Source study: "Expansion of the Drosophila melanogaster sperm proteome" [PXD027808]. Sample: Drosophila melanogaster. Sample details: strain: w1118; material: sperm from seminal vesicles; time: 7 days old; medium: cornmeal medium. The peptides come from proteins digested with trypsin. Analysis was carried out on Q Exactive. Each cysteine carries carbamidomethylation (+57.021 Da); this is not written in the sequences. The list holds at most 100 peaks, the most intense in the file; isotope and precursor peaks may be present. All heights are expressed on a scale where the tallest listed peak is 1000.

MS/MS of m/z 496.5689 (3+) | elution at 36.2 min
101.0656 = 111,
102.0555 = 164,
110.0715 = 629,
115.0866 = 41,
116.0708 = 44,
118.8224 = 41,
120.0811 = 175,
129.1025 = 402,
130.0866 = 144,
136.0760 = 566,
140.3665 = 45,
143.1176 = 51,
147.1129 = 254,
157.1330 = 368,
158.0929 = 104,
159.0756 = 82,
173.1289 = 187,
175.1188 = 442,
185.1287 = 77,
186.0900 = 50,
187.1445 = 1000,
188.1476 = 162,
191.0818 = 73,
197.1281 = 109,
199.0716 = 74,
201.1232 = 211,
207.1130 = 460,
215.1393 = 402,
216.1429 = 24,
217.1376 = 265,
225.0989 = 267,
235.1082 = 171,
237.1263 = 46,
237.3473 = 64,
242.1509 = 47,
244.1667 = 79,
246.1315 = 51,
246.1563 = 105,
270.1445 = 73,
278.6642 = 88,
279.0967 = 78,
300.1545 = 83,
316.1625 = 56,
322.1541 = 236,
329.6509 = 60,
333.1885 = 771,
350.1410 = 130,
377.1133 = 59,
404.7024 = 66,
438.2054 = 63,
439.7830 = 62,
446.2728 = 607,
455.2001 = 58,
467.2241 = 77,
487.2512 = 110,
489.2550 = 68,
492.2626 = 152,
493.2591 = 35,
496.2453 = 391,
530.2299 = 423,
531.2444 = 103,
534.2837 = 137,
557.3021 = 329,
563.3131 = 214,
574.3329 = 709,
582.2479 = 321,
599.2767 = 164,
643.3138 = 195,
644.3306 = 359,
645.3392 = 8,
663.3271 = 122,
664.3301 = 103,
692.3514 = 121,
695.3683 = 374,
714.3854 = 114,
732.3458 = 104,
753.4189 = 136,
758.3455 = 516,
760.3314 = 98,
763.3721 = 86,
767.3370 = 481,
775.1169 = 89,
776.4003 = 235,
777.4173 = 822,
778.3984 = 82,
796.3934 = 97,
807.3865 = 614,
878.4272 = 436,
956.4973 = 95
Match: HSLEDQGM(ox)QISAR (confidence 99%)
Formula: C59H98N20O23S | Calculated monoisotopic mass: 1486.6834 Da | Share of listed intensity explained: 29% | Cleavages seen: 10 of 12 | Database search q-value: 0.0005 | Source protein: Uncharacterized protein (Dmel\CG31327, Q8ING1) | Position in protein: 73-85 | Observed mass: 1486.685 Da | Order not fixed by the main ion series: H1-S2, L3-E4
Interpreted peaks: 102.0555: imm(E); 110.0715: imm(H); 158.0929: y1-NH3+; 175.1188: y1+; 225.0989: b2+; 246.1563: y2+; 278.6642: y5-H2O++; 316.1625: y3-NH3+; 333.1885: y3+; 446.2728: y4+; 467.2241: b4+; 557.3021: y5-NH3+; 574.3329: y5+; 582.2479: b5+; 714.3854: y7-CH4SO+; 767.3370: b7+; 778.3984: y7+
Likely interfering peptide: LADETSSLR (2+, m/z 496.26): 185.1287: b2+; 300.1545: b3+; 563.3131: y5+; 807.3865: y7+; 878.4272: y8+